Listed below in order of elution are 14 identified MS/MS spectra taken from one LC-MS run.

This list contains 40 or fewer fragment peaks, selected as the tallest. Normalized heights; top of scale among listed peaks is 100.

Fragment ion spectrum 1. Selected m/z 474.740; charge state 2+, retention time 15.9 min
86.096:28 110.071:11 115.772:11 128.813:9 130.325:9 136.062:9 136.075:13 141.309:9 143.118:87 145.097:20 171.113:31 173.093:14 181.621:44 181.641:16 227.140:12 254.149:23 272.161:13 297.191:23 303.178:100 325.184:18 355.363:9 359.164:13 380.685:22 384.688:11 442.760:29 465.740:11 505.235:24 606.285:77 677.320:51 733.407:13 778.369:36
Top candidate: GLTATSDQR
Assignment confidence: 0.99
Measured neutral mass: 947.465 Da
Peak identities:
* 86.096 = immonium L/I
* 143.118 = a(2)
* 145.097 = int(TA-CO)
* 171.113 = b(2)
* 173.093 = int(TA)
* 254.149 = b(3)-H2O
* 272.161 = b(3)
* 303.178 = y(2)
* 325.184 = b(4)-H2O
* 380.685 = y(7)-H2O 2+
* 465.740 = precursor-H2O 2+
* 505.235 = y(4)
* 606.285 = y(5)
* 677.320 = y(6)
* 778.369 = y(7)

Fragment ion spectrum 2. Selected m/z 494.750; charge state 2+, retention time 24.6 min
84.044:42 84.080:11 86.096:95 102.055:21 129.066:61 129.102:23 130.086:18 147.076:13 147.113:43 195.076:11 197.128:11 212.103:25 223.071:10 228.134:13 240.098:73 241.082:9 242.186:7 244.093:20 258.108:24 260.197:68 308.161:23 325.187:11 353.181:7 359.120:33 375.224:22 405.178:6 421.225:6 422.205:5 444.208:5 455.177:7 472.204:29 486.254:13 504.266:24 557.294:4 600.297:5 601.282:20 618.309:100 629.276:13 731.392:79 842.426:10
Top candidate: EQINEDIK
Assignment confidence: 0.99
Measured neutral mass: 987.485 Da
Peak identities:
* 84.044 = immonium E-H2O
* 84.080 = immonium K-NH3
* 86.096 = immonium L/I
* 102.055 = a(1)
* 129.102 = y(1)-H2O
* 130.086 = y(1)-NH3
* 147.113 = y(1)
* 228.134 = int(IN)
* 240.098 = b(2)-H2O
* 241.082 = b(2)-NH3
* 242.186 = y(2)-H2O
* 244.093 = int(NE)
* 258.108 = b(2)
* 260.197 = y(2)
* 353.181 = b(3)-H2O
* 359.120 = int(NED)
* 375.224 = y(3)
* 421.225 = y(7)-H2O 2+
* 472.204 = int(INED)
* 486.254 = y(4)-H2O
* 504.266 = y(4)
* 600.297 = y(5)-H2O
* 601.282 = y(5)-NH3
* 618.309 = y(5)
* 731.392 = y(6)
* 842.426 = y(7)-NH3

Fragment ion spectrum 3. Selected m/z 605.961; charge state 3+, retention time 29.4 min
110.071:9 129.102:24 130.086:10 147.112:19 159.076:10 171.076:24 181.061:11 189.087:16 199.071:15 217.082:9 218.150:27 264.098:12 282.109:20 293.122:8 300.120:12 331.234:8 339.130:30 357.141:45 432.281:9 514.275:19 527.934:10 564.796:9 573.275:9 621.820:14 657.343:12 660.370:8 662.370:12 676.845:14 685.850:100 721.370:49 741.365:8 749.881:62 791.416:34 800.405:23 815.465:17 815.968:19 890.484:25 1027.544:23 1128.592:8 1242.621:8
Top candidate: ESTGAGANTHVETETLAK
Assignment confidence: 0.99
Measured neutral mass: 1814.861 Da
Peak identities:
* 110.071 = immonium H
* 129.102 = y(1)-H2O
* 130.086 = y(1)-NH3
* 147.112 = y(1)
* 159.076 = int(TG)
* 189.087 = a(2)
* 199.071 = b(2)-H2O
* 217.082 = b(2)
* 218.150 = y(2)
* 300.120 = b(3)-H2O
* 331.234 = y(3)
* 357.141 = b(4)-H2O
* 432.281 = y(4)
* 514.275 = y(9) 2+
* 564.796 = y(10) 2+
* 621.820 = y(11) 2+
* 657.343 = y(12) 2+
* 662.370 = y(6)
* 676.845 = y(13)-H2O 2+
* 685.850 = y(13) 2+
* 721.370 = y(14) 2+
* 741.365 = y(15)-NH3 2+
* 749.881 = y(15) 2+
* 791.416 = y(7)
* 800.405 = y(16) 2+
* 890.484 = y(8)
* 1027.544 = y(9)
* 1128.592 = y(10)
* 1242.621 = y(11)

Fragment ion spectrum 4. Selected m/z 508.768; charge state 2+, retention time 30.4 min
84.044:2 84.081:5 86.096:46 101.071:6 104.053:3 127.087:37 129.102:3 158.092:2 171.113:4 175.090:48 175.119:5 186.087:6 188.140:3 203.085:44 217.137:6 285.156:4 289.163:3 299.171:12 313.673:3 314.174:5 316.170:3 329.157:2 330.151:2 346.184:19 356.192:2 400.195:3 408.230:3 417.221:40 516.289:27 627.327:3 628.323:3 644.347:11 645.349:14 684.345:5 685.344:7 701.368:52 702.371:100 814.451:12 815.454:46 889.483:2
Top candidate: AMIGQVAGGGR
Assignment confidence: 0.99
Measured neutral mass: 1015.521 Da
Peak identities:
* 84.044 = immonium Q-NH3
* 86.096 = immonium L/I
* 101.071 = immonium Q
* 104.053 = immonium M
* 158.092 = y(1)-NH3
* 171.113 = int(IG)
* 175.090 = a(2)
* 175.119 = y(1)
* 186.087 = int(GQ)
* 203.085 = b(2)
* 285.156 = int(GQV)
* 289.163 = y(3)
* 299.171 = int(IGQ)
* 316.170 = b(3)
* 329.157 = y(4)-NH3
* 346.184 = y(4)
* 356.192 = int(GQVA)
* 400.195 = y(5)-NH3
* 417.221 = y(5)
* 516.289 = y(6)
* 627.327 = y(7)-NH3
* 644.347 = y(7)
* 684.345 = y(8)-NH3
* 701.368 = y(8)
* 814.451 = y(9)

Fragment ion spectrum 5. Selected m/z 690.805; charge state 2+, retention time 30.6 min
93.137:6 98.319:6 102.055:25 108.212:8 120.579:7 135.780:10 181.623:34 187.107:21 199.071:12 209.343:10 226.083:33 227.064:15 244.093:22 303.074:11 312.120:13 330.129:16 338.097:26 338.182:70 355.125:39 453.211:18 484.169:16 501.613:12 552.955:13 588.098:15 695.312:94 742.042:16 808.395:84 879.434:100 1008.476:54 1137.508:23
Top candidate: ENEEALNQDYR
Assignment confidence: 0.99
Measured neutral mass: 1379.595 Da
Peak identities:
* 102.055 = a(1)
* 226.083 = b(2)-H2O
* 227.064 = b(2)-NH3
* 244.093 = b(2)
* 312.120 = int(EEA-H2O)
* 330.129 = int(EEA)
* 338.182 = y(2)
* 355.125 = b(3)-H2O
* 453.211 = y(3)
* 484.169 = b(4)-H2O
* 695.312 = y(5)
* 808.395 = y(6)
* 879.434 = y(7)
* 1008.476 = y(8)
* 1137.508 = y(9)

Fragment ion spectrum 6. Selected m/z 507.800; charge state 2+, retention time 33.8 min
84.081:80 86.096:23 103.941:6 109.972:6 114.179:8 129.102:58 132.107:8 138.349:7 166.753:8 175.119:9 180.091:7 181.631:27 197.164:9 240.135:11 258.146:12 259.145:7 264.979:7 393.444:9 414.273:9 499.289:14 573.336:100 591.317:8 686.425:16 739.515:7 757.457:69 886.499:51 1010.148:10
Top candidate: KEALPSLTR
Assignment confidence: 0.99
Measured neutral mass: 1013.585 Da
Peak identities:
* 84.081 = immonium K-NH3
* 86.096 = immonium L/I
* 175.119 = y(1)
* 240.135 = b(2)-H2O
* 258.146 = b(2)
* 499.289 = precursor-NH3 2+
* 573.336 = y(5)
* 686.425 = y(6)
* 757.457 = y(7)
* 886.499 = y(8)

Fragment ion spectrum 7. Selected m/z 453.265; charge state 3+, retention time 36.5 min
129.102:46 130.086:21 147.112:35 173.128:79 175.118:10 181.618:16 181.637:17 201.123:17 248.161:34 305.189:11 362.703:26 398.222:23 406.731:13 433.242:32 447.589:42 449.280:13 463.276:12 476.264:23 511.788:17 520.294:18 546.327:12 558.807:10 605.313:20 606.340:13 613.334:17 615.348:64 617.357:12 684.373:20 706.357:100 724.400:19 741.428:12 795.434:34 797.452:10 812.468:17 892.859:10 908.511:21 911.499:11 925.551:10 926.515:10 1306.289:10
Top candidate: KLRVEDALNATK
Assignment confidence: 0.99
Measured neutral mass: 1356.773 Da
Peak identities:
* 129.102 = y(1)-H2O
* 130.086 = y(1)-NH3
* 147.112 = y(1)
* 248.161 = y(2)
* 305.189 = b(5)-NH3 2+
* 362.703 = b(6)-NH3 2+
* 398.222 = b(7)-NH3 2+
* 406.731 = b(7) 2+
* 433.242 = y(4)
* 447.589 = precursor-NH3 3+
* 463.276 = b(8) 2+
* 511.788 = b(9)-NH3 2+
* 520.294 = b(9) 2+
* 546.327 = y(5)
* 558.807 = y(10) 2+
* 606.340 = b(11) 2+
* 615.348 = y(11) 2+
* 617.357 = y(6)
* 724.400 = b(6)-NH3
* 741.428 = b(6)
* 795.434 = b(7)-NH3
* 812.468 = b(7)
* 908.511 = b(8)-NH3
* 925.551 = b(8)

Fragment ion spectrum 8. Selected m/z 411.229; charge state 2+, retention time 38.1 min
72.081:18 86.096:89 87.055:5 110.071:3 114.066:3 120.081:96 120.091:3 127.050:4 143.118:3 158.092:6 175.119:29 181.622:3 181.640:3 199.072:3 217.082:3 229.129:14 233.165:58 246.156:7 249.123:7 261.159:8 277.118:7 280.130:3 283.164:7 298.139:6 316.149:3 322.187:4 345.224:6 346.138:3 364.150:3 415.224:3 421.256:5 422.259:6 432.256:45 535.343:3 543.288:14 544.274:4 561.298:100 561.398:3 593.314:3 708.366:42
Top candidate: LFESVAR
Assignment confidence: 0.99
Measured neutral mass: 820.443 Da
Peak identities:
* 72.081 = immonium V
* 86.096 = immonium L/I
* 120.081 = immonium F
* 158.092 = y(1)-NH3
* 175.119 = y(1)
* 199.072 = int(ES-H2O)
* 217.082 = int(ES)
* 229.129 = y(2)-NH3
* 233.165 = a(2)
* 246.156 = y(2)
* 249.123 = int(FE-CO)
* 261.159 = b(2)
* 277.118 = int(FE)
* 298.139 = int(ESV-H2O)
* 316.149 = int(ESV)
* 345.224 = y(3)
* 346.138 = int(FES-H2O)
* 364.150 = int(FES)
* 432.256 = y(4)
* 543.288 = y(5)-H2O
* 544.274 = y(5)-NH3
* 561.298 = y(5)
* 708.366 = y(6)

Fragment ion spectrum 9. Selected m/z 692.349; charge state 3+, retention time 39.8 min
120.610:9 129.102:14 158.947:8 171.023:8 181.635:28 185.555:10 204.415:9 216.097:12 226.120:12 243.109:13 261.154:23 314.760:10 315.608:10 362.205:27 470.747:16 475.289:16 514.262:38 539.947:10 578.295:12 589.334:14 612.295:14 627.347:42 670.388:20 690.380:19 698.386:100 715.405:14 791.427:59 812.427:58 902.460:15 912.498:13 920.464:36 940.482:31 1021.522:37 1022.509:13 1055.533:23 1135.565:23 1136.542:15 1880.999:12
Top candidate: IRDELANQNTETTNLTNK
Assignment confidence: 0.99
Measured neutral mass: 2074.025 Da
Peak identities:
* 129.102 = y(1)-H2O
* 216.097 = int(NT)
* 243.109 = int(NQ)
* 261.154 = y(2)
* 362.205 = y(3)
* 470.747 = b(8) 2+
* 475.289 = y(4)
* 514.262 = b(4)
* 578.295 = b(10) 2+
* 589.334 = y(5)
* 627.347 = b(5)
* 670.388 = a(6)
* 690.380 = y(6)
* 698.386 = b(6)
* 791.427 = y(7)
* 812.427 = b(7)
* 902.460 = y(8)-H2O
* 920.464 = y(8)
* 940.482 = b(8)
* 1021.522 = y(9)
* 1135.565 = y(10)

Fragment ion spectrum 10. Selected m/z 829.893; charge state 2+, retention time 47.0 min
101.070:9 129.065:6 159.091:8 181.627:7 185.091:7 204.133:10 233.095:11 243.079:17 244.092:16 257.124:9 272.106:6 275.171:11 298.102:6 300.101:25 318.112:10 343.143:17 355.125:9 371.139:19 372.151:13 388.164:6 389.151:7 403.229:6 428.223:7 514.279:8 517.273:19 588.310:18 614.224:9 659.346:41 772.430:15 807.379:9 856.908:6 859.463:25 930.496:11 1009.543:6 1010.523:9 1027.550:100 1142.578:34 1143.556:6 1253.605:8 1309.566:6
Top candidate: EMGAQDPASIAANQAGK
Assignment confidence: 0.99
Measured neutral mass: 1657.771 Da
Peak identities:
* 101.070 = immonium Q
* 129.065 = int(GA)
* 204.133 = y(2)
* 233.095 = a(2)
* 243.079 = b(2)-H2O
* 244.092 = int(QD)
* 257.124 = int(GAQ)
* 275.171 = y(3)
* 300.101 = b(3)-H2O
* 318.112 = b(3)
* 371.139 = b(4)-H2O
* 372.151 = int(GAQD)
* 388.164 = int(MGAQ)
* 389.151 = b(4)
* 403.229 = y(4)
* 514.279 = y(11) 2+
* 517.273 = y(5)
* 588.310 = y(6)
* 614.224 = b(6)-H2O
* 659.346 = y(7)
* 772.430 = y(8)
* 859.463 = y(9)
* 930.496 = y(10)
* 1009.543 = y(11)-H2O
* 1010.523 = y(11)-NH3
* 1027.550 = y(11)
* 1142.578 = y(12)
* 1253.605 = y(13)-NH3

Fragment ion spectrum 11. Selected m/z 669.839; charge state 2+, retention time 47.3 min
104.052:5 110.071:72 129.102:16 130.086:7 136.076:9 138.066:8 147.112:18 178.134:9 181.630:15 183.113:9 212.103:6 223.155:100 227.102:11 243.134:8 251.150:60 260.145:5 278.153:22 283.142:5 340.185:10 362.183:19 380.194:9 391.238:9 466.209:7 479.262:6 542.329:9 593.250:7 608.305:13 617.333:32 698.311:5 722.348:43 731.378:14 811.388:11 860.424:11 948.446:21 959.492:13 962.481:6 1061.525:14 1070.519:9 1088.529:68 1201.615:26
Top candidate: HIEVENPELMK
Assignment confidence: 0.99
Measured neutral mass: 1337.663 Da
Peak identities:
* 104.052 = immonium M
* 110.071 = immonium H
* 129.102 = y(1)-H2O
* 130.086 = y(1)-NH3
* 147.112 = y(1)
* 212.103 = int(NP)
* 223.155 = a(2)
* 227.102 = int(PE)
* 243.134 = int(IE)
* 251.150 = b(2)
* 260.145 = y(2)-H2O
* 278.153 = y(2)
* 340.185 = int(PEL)
* 362.183 = b(3)-H2O
* 380.194 = b(3)
* 391.238 = y(3)
* 466.209 = b(8)-NH3 2+
* 479.262 = b(4)
* 608.305 = b(5)
* 617.333 = y(5)
* 722.348 = b(6)
* 731.378 = y(6)
* 860.424 = y(7)
* 948.446 = b(8)
* 959.492 = y(8)
* 1061.525 = b(9)
* 1070.519 = y(9)-H2O
* 1088.529 = y(9)
* 1201.615 = y(10)

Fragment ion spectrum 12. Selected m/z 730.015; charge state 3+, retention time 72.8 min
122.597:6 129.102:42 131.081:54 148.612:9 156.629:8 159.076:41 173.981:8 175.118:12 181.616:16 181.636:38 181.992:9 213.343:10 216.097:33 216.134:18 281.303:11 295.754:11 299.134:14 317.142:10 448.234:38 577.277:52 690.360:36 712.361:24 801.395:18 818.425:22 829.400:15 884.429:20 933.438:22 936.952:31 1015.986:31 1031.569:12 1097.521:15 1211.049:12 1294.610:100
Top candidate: SAGTSQFSKPTYDQLEAMAR
Assignment confidence: 0.99
Measured neutral mass: 2187.023 Da
Peak identities:
* 131.081 = a(2)
* 159.076 = b(2)
* 175.118 = y(1)
* 216.097 = b(3)
* 216.134 = int(SK)
* 299.134 = b(4)-H2O
* 317.142 = b(4)
* 448.234 = y(4)
* 577.277 = y(5)
* 690.360 = y(6)
* 801.395 = y(7)-NH3
* 818.425 = y(7)
* 884.429 = y(15)-NH3 2+
* 933.438 = y(8)
* 1294.610 = y(11)

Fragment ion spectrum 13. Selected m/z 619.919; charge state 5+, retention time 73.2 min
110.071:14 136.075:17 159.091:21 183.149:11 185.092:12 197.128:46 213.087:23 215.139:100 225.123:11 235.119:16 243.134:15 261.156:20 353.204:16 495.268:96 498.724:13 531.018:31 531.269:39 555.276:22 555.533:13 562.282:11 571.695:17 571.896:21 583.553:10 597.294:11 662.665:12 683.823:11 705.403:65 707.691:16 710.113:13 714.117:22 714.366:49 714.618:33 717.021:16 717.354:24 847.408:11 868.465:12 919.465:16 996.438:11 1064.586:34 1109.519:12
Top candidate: ELPDANTRPEDLWAAHSKPVYPLPHNK
Assignment confidence: 0.90
Measured neutral mass: 3094.559 Da
Peak identities:
* 110.071 = immonium H
* 136.075 = immonium Y
* 159.091 = immonium W
* 185.092 = int(PD-CO)
* 197.128 = int(PV)
* 213.087 = int(PD)
* 215.139 = a(2)
* 225.123 = b(2)-H2O
* 235.119 = int(PH)
* 243.134 = b(2)
* 261.156 = y(2)
* 353.204 = y(6) 2+
* 495.268 = y(4)
* 705.403 = y(6)
* 868.465 = y(7)
* 919.465 = y(24) 3+
* 1064.586 = y(9)

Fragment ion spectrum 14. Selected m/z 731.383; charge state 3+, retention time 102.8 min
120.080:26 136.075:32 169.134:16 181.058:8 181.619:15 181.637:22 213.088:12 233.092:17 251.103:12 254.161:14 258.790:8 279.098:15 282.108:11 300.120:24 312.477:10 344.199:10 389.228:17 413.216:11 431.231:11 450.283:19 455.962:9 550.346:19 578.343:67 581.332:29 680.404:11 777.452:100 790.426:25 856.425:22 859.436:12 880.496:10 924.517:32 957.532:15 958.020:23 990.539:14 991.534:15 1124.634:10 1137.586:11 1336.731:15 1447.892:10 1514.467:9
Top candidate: YDPRPVQPDSLFPVFSVTK
Assignment confidence: 0.90
Measured neutral mass: 2191.127 Da
Peak identities:
* 120.080 = immonium F
* 136.075 = immonium Y
* 213.088 = int(DP)
* 251.103 = a(2)
* 254.161 = int(PR)
* 279.098 = b(2)
* 282.108 = int(PDS-H2O)
* 300.120 = int(PDS)
* 344.199 = int(FPV)
* 389.228 = y(7) 2+
* 431.231 = int(PVFS)
* 450.283 = int(PRPV)
* 578.343 = int(PRPVQ)
* 581.332 = y(5)
* 680.404 = y(6)
* 777.452 = y(7)
* 856.425 = b(7)
* 924.517 = y(8)
* 957.532 = y(17) 2+
* 1124.634 = y(10)
* 1336.731 = y(12)

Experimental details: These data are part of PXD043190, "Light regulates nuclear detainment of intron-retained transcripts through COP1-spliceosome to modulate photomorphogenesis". organism=Arabidopsis thaliana. Sample conditions: genotype: DCS3 overexpression (HA tag); treatment: immunoprecipitation bait DCS3 (HA tag). Protease for the digest: trypsin. Data were collected with HCD fragmentation on Orbitrap Fusion.